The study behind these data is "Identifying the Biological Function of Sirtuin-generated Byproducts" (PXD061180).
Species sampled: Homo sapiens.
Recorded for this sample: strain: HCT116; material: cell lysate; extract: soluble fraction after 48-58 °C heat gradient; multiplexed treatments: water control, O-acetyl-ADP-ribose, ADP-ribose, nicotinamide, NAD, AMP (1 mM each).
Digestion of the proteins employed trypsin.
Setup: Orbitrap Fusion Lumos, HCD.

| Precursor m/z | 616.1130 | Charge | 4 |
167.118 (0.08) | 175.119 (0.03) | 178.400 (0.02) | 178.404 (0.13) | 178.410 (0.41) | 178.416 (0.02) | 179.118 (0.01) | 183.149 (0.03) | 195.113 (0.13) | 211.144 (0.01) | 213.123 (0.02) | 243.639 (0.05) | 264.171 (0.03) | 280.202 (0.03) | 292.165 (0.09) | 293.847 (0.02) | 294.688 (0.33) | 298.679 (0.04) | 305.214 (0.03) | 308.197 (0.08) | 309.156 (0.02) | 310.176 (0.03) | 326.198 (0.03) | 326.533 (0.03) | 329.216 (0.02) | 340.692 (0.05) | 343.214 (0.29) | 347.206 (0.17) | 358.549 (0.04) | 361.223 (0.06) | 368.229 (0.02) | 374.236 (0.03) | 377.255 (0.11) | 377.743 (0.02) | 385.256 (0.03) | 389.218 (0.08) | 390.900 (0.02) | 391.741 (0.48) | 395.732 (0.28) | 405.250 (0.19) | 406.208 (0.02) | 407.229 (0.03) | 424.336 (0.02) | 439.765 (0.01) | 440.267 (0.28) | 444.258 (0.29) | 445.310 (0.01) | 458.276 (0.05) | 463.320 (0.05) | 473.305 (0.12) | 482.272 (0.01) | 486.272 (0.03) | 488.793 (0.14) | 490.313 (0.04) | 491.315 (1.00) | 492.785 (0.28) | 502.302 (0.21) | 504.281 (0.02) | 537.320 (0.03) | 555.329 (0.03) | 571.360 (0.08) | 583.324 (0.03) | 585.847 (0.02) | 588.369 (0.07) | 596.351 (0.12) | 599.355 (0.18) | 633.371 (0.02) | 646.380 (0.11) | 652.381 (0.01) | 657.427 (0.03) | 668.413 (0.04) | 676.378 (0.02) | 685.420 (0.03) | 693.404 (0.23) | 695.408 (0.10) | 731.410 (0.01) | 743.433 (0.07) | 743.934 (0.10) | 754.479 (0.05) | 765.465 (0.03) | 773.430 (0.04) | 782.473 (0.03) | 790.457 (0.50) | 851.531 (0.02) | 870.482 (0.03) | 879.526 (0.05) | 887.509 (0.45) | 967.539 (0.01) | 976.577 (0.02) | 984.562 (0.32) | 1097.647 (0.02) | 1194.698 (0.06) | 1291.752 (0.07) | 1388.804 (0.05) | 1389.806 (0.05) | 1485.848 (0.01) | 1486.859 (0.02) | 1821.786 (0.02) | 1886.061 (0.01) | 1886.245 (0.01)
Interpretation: (+304.21)-SVPPPPPPPPPLPPPPPNPIR
Confidence in the match: 99%
Modified residues: a TMTpro tag on the N-terminus | Monoisotopic mass: 2460.4218 Da | Error: +0.5 ppm | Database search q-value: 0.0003 | Species: Homo sapiens | Measured neutral mass: 2460.423 Da | Specificity: one end was not made by the enzyme
Annotation: 491.32 b2, 790.46 y7, 887.51 y8, 984.56 y9, 444.26 y8++, 492.79 y9++, 395.73 y7++, 693.40 y6, 502.30 int. PPPPL, 405.25 int. PPPL, 599.36 int. PPPPPL, 347.21 y6++, 195.11 int. PP, 596.35 y5, 473.31 b2-H2O, 646.38 y12++, 743.93 y14++ iso1, 292.17 int. PPP, 389.22 int. PPPP, 167.12 int. PP-CO, 308.20 int. PPL, 1291.75 y12, 743.43 y14++, 588.37 b3, 1194.70 y11, 754.48 a5, 463.32 a2, 1389.81 y13 iso1, 1388.80 y13, 879.53 b6, 773.43 y7-NH3, 298.68 y5++, 175.12 y1, 183.15 int. PL-CO, 870.48 y8-NH3, 583.32 int. PPPPPP, 305.21 tag ion, 385.26 y3, 486.27 int. PPPPP, 782.47 b5, 685.42 b4, 657.43 a4, 676.38 y6-NH3, 1486.86 y14 iso1, 851.53 a6, 368.23 y3-NH3, 1097.65 y10, 976.58 b7, 309.16 int. PPN, 406.21 int. PPPN, 1485.85 y14, 482.27 y4-NH3, 211.14 int. PL, 967.54 y9-NH3